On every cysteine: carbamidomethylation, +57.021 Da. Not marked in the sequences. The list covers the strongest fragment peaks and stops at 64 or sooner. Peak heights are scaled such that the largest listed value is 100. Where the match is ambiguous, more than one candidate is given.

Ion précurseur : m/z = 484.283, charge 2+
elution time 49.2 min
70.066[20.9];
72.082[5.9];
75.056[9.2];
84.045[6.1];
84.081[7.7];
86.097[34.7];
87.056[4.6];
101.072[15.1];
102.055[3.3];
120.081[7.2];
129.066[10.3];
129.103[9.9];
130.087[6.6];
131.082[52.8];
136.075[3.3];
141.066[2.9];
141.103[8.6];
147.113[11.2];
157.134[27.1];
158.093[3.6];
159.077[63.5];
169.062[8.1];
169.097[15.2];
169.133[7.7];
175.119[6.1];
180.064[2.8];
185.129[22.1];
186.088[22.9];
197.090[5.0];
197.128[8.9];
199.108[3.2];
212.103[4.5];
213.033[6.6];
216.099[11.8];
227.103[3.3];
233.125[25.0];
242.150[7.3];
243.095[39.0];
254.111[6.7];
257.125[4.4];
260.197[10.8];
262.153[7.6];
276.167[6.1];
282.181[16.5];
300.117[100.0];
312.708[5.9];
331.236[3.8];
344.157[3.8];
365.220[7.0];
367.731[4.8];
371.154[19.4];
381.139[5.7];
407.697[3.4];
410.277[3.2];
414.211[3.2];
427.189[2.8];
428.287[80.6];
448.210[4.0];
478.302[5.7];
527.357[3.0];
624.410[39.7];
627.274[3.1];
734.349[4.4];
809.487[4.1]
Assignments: 147.11 y1; 260.20 y2; 331.24 y3; 428.29 y4; 527.36 y5; 624.41 y6; 312.71 y6(2+); 809.49 y8; 159.08 b2; 216.10 b3; 344.16 b4; 129.10 y1-H2O; 130.09 y1-NH3; 410.28 y4-H2O; 141.07 b2-H2O; 131.08 a2; 129.07 internal AG; 141.10 internal PA-CO; 157.13 internal AL-CO; 158.09 internal GQ-CO; 169.10 internal PA; 169.13 internal PV-CO; 185.13 internal AL; 186.09 internal GQ; 197.13 internal PV; 257.13 internal AGQ; 282.18 internal PAL; 365.22 internal PVPA; 478.30 internal PVPAL; 70.07 P immonium; 72.08 V immonium; 84.05 Q-NH3 immonium; 84.08 K-NH3 immonium; 86.10 L/I immonium; 101.07 Q immonium
ID: SAGQPVPALK
Chance of being right: 99%
Molecular formula: C43H74N12O13 | Calculated mass: 966.5498 Da | Explained intensity: 65% | Cleavages seen: 8 of 9 | Protein: Large ribosomal subunit protein eL21 (rpl-21, P34334) | Protein positions: 121-130 | Species: Caenorhabditis elegans | Observed mass: 966.551 Da | Stretches of unproven order: S1-A2

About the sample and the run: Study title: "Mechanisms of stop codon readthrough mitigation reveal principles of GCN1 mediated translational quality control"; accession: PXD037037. Species in the dataset: Caenorhabditis elegans and Homo sapiens. The enzyme used for digestion was trypsin. The measurements used Q Exactive HF as the mass spectrometer and HCD for fragmentation.